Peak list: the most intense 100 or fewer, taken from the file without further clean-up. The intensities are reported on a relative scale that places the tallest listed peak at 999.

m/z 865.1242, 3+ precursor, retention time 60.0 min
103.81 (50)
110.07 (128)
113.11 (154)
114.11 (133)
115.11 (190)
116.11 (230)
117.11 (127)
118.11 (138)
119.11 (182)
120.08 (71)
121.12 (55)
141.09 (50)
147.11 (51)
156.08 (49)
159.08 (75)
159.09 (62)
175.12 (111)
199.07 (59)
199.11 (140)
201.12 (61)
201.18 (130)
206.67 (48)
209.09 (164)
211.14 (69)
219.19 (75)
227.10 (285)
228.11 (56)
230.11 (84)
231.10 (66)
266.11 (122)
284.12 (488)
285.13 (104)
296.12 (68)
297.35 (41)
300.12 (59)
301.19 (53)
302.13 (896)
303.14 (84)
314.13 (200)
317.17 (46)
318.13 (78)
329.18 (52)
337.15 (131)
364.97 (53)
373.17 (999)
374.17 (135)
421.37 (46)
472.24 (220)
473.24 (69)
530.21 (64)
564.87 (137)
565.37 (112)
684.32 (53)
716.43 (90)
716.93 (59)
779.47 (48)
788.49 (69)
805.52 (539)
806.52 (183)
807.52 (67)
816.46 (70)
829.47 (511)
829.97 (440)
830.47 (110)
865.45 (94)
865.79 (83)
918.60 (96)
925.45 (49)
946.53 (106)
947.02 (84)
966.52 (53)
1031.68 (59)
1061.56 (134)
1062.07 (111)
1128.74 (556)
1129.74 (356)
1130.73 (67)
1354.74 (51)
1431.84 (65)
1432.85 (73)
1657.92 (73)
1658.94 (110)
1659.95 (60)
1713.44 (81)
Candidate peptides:
  (+42.01)-TTGAVTESFPESSEPLLPTK(+304.21)R: very strong, 99%
Modifications: acetylation on the N-terminus and an iTRAQ 8-plex tag on K20; Theoretical neutral mass: 2592.3590 Da; Precursor error: -3.2 ppm; Explained intensity: 80%; Cleavages seen: 10 of 20; Observed mass: 2592.351 Da; Order not shown by the fragments: T1-G3, T6-E7, S8-F9, P10-E11, S12-E14, P15-L16, P18-K20
Ions assigned: 113.11 -> tag reporter | 114.11 -> tag reporter | 115.11 -> tag reporter | 116.11 -> tag reporter | 117.11 -> tag reporter | 118.11 -> tag reporter | 119.11 -> tag reporter | 121.12 -> tag reporter | 159.08 -> int TG | 175.12 -> y1 | 199.11 -> int PT | 201.12 -> int VT | 211.14 -> int PL | 227.10 -> b2-H2O | 228.11 -> b2-H2O M+1 | 230.11 -> int TGA | 231.10 -> int TE | 284.12 -> b3-H2O | 285.13 -> b3-H2O M+1 | 296.12 -> int PES-H2O | 300.12 -> int TES-H2O | 302.13 -> b3 | 303.14 -> b3 M+1 | 314.13 -> int PES | 318.13 -> int TES | 329.18 -> int TGAV | 373.17 -> b4 | 374.17 -> b4 M+1 | 472.24 -> b5 | 473.24 -> b5 M+1 | 530.21 -> int PESSE | 564.87 -> y7++ | 565.37 -> y7++ M+1 | 684.32 -> b7-H2O | 716.43 -> y10++ | 716.93 -> y10++ M+1 | 788.49 -> y4-NH3 | 805.52 -> y4 | 806.52 -> y4 M+1 | 807.52 -> y4 M+2 | 829.47 -> y12++ | 829.97 -> y12++ M+1 | 830.47 -> y12++ M+2 | 918.60 -> y5 | 946.53 -> y14++ | 1061.56 -> y16++ | 1062.07 -> y16++ M+1 | 1128.74 -> y7 | 1129.74 -> y7 M+1 | 1431.84 -> y10 | 1432.85 -> y10 M+1

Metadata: The sample originates from Triticum aestivum. Near-isogenic wheat lines differing at the drought tolerance QTL qDSI.4B.1 on chromosome 4BS (tolerant versus susceptible isolines) were grown under well-watered or drought stress conditions, and flag leaves were sampled 7 days after anthesis. Leaf proteomes were compared by iTRAQ 8-plex labelling to find proteins behind the tolerance, with three biological replicates. Sample conditions: strain: near-isogenic line pair qDSI.4B.1-8; material: flag leaf; time: 7 days after anthesis; fraction: 8. Peptides were generated by digestion with trypsin. Note that the instrument was Q Exactive HF.